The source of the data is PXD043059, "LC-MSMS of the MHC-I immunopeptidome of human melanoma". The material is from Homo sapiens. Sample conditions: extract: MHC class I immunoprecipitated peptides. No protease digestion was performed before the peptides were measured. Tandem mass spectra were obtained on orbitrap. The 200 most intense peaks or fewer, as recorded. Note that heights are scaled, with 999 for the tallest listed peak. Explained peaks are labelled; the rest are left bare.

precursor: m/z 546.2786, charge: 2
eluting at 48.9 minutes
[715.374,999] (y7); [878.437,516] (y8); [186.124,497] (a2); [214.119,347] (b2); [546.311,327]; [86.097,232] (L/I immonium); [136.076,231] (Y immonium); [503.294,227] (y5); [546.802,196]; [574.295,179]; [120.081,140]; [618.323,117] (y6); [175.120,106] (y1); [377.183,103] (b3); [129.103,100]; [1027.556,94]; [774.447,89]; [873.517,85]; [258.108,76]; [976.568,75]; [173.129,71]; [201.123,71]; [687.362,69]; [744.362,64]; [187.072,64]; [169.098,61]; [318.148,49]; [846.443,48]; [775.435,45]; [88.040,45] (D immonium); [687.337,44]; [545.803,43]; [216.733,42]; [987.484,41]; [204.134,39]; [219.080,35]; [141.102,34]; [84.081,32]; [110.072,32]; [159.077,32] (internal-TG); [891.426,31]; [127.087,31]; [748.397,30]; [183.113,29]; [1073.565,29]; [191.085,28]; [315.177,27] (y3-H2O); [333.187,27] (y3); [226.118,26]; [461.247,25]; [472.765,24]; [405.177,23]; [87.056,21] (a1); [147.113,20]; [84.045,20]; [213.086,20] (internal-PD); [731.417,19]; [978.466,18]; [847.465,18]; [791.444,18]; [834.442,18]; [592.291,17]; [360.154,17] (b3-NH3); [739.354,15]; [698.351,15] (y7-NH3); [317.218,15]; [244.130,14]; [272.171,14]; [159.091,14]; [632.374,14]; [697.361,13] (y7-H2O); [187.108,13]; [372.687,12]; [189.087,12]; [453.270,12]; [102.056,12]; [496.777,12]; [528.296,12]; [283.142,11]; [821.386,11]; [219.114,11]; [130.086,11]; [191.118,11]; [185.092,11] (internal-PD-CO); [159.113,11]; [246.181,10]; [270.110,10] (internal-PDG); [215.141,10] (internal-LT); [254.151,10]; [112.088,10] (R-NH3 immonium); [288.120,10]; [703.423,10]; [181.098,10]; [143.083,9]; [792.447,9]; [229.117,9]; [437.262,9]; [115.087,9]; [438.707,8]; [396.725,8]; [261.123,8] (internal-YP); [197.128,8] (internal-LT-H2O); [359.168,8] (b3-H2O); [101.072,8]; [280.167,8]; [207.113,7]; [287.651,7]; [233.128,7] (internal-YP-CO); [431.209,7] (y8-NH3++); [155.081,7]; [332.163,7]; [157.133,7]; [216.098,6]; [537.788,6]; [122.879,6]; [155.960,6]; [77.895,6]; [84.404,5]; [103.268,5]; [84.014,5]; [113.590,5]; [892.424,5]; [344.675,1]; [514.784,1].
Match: NVYPDGLTGR
Certainty: 99%
PTMs: none; Precursor error: +1.8 ppm; Cleavages seen: 6 of 9; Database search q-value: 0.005; Species: Homo sapiens; Neutral mass: 1090.543 Da; Order taken from the database: N1-V2, G6-L7, T8-G9